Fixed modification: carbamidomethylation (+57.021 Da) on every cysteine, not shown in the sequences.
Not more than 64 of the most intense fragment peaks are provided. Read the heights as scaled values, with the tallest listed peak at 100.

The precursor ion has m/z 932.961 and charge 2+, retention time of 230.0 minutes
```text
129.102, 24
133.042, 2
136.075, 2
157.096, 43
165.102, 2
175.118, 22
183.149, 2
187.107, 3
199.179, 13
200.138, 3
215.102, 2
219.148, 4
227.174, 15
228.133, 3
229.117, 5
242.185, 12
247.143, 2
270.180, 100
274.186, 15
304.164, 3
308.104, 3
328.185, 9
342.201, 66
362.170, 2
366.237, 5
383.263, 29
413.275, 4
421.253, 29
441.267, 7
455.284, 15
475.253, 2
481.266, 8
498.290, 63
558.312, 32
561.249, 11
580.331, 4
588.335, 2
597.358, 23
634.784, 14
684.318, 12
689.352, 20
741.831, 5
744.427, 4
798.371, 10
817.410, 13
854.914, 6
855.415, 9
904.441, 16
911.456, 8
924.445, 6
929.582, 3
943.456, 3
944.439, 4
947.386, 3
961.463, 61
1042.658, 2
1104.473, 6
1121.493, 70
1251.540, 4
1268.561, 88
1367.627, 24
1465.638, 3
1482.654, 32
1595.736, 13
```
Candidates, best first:
1. [Carbamyl]-LILDVFCGSQMHFVR (0.99)
Mods: carbamylation on the N-terminus; Elemental formula: C83H129N23O22S2; Calculated mass: 1863.9124 Da; Matched intensity: 87%; Bond coverage: 13 of 14; Observed mass: 1863.907 Da; Order taken from the database: C7-G8
Peak assignments: 175.118 y1 | 274.186 y2 | 421.253 y3 | 558.312 y4 | 689.352 y5 | 817.410 y6 | 904.441 y7 | 1121.493 y9 | 561.249 y9^2 | 1268.561 y10 | 634.784 y10^2 | 1367.627 y11 | 684.318 y11^2 | 1482.654 y12 | 741.831 y12^2 | 1595.736 y13 | 798.371 y13^2 | 854.914 y14^2 | 157.096 b1 | 270.180 b2 | 383.263 b3 | 498.290 b4 | 597.358 b5 | 744.427 b6 | 944.439 y8-NH3 | 1104.473 y9-NH3 | 1251.540 y10-NH3 | 1465.638 y12-NH3 | 129.102 a1 | 242.185 a2 | 924.445 p-NH3^2 | 187.107 internal DV-CO | 199.179 internal IL-CO | 215.102 internal DV | 219.148 internal VF-CO | 227.174 internal IL | 229.117 internal LD | 247.143 internal VF | 308.104 internal FC | 328.185 internal LDV | 342.201 internal ILD | 362.170 internal DVF | 441.267 internal ILDV | 475.253 internal LDVF | 133.042 Imm-C(cam) | 855.415 y14^2 M+1

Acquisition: The sample was sourced from Homo sapiens. Sample details: material: glioblastoma cell line cells. The peptide ions were fragmented by HCD.